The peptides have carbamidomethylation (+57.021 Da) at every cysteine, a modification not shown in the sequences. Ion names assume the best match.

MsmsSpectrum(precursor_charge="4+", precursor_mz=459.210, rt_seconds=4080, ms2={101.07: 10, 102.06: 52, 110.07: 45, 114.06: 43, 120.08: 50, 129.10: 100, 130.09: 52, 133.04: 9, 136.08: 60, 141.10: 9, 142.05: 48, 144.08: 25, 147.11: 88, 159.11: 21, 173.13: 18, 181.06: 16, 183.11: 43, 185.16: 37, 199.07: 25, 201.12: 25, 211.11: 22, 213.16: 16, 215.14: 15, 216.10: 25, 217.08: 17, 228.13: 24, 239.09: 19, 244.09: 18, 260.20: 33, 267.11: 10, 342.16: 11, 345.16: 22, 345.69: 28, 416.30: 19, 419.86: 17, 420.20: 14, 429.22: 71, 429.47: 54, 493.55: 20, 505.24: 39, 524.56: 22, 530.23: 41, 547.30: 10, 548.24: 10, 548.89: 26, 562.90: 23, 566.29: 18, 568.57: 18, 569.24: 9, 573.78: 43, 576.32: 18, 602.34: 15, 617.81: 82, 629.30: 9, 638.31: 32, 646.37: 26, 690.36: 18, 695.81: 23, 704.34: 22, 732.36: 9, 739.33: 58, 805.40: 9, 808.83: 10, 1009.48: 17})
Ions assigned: y1 (147.11), y3 (416.30), y4 (576.32), y5 (690.36), y5++ (345.69), y6 (805.40), y8 (1009.48), y8++ (505.24), y9++ (573.78), y11++ (695.81), y12++ (739.33), b2 (228.13), y1-H2O (129.10), y1-NH3 (130.09), y10-H2O++ (629.30), b2-NH3 (211.11), int(HGF) (342.16), E immonium (102.06), H immonium (110.07), F immonium (120.08), C(cam) immonium (133.04)
Proposed sequence: LNESDEHGFDNCLRK (99%)
PTMs: only the fixed ones
Elemental formula: C75H116N24O28S
Bond coverage: 10 of 14
From protein: Thioredoxin-like protein 1 (TXNL1, O43396)
Location: 138-152
Protein's organism: Homo sapiens
Measured neutral mass: 1832.811 Da
Residues the ladder does not order: L1-N2, D5-E6, G8-F9, L13-R14

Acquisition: Organism: Homo sapiens. Recorded for this sample: material: colorectal tissue, microdissected cells (FFPE); clinical group: normal mucosa. Peptides were fragmented with HCD.